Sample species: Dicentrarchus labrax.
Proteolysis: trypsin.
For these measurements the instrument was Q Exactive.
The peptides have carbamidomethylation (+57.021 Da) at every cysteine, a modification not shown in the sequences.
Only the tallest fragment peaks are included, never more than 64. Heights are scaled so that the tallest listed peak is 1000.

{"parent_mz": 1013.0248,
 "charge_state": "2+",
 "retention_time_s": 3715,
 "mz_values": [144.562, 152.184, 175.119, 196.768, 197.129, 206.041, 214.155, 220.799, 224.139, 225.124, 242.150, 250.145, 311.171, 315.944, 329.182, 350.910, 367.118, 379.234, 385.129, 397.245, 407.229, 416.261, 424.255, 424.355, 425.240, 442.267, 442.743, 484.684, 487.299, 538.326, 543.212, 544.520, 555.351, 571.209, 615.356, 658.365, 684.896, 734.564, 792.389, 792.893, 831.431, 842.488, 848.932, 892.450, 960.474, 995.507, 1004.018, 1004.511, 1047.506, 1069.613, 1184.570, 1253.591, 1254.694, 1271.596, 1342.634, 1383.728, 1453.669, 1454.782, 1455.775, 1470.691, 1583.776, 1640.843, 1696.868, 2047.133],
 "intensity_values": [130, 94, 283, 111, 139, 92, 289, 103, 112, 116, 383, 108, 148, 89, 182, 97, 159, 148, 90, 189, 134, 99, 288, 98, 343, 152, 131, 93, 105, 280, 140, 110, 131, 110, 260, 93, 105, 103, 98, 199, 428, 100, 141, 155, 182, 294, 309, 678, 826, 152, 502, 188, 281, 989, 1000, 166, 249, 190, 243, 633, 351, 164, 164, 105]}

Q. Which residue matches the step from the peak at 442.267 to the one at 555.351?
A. For a gap of 113.084, the match is leucine or isoleucine (L/I), with residue mass 113.084.

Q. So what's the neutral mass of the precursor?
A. 2024.035 Da. Working: subtract the proton mass 1.00728 from the m/z, then multiply by 2.

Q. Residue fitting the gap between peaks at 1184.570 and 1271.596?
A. The gap is 87.026, which matches serine (S), residue mass 87.032.

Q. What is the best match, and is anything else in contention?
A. QLSLLQASHSESEQALQR
Certainty: 0.99

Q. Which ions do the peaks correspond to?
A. y1 (175.12) | a2 (214.16) | b2-H2O (224.14) | b2-NH3 (225.12) | b2 (242.15) | b3-H2O (311.17) | b3 (329.18) | y3 (416.26) | b4-H2O (424.26) | b4-NH3 (425.24) | b4 (442.27) | y4 (487.30) | b5-NH3 (538.33) | b5 (555.35) | y5 (615.36) | y14 2+ (792.39) | y7 (831.43) | y15 2+ (848.93) | y16 2+ (892.45) | y8 (960.47) | precursor-H2O 2+ (1004.02) | precursor-NH3 2+ (1004.51) | y9 (1047.51) | y10 (1184.57) | y11-H2O (1253.59) | y11 (1271.60) | y12 (1342.63) | y13-NH3 (1453.67) | y13 (1470.69) | y14 (1583.78) | y15 (1696.87)

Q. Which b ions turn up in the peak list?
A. b2, b3, b4 and b5.